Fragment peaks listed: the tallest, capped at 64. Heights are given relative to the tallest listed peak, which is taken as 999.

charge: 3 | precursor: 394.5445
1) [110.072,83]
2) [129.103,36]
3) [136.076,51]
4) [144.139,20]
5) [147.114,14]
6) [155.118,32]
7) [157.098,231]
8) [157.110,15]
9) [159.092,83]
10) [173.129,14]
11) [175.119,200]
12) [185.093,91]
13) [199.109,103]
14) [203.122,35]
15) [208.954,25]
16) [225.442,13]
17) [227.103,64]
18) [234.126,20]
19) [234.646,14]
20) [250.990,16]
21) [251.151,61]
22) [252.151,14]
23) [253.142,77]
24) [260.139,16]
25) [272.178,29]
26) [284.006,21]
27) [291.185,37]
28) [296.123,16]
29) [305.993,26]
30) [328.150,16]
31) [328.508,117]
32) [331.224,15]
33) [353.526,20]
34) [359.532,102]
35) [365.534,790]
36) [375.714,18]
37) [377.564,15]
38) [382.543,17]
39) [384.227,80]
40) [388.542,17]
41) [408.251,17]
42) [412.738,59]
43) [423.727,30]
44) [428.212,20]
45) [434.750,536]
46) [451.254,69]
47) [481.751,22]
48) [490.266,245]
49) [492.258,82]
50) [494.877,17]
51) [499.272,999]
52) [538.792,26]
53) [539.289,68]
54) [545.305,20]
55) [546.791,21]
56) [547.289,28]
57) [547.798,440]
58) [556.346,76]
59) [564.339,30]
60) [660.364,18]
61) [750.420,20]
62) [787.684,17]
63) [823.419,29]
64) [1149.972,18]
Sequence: SPETWIHRR, probability 99%
Monoisotopic mass: 1180.6101 Da | Precursor mass error: +1.3 ppm | Matched intensity: 78% | Taxon: Homo sapiens | Order not fixed by the main ion series: none
What each peak is: {"y1 +R": 175.119, "y2 +R": 331.224, "y3++ +H": 234.646, "y4++ +I": 291.185, "y5++ +W": 384.227, "y6++ +T": 434.750, "y7++ +E": 499.272, "y8++ +P": 547.798, "y8+++": 365.534, "b2 +SP": 185.093, "y1-H2O": 157.110, "y3-NH3": 451.254, "y4-NH3": 564.339, "y5-NH3": 750.420, "y5-NH3++": 375.714, "y7-H2O++": 490.266, "y8-H2O++": 538.792, "y8-NH3++": 539.289, "b3-H2O": 296.123, "a2": 157.098, "parent-H2O+++": 388.542, "int. PE-CO": 199.109, "int. PE": 227.103, "int. IH": 251.151, "int. PET": 328.150, "imm(H)": 110.072, "imm(W)": 159.092}

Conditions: Biological source: Homo sapiens. Digested with trypsin. Fragmentation method: HCD.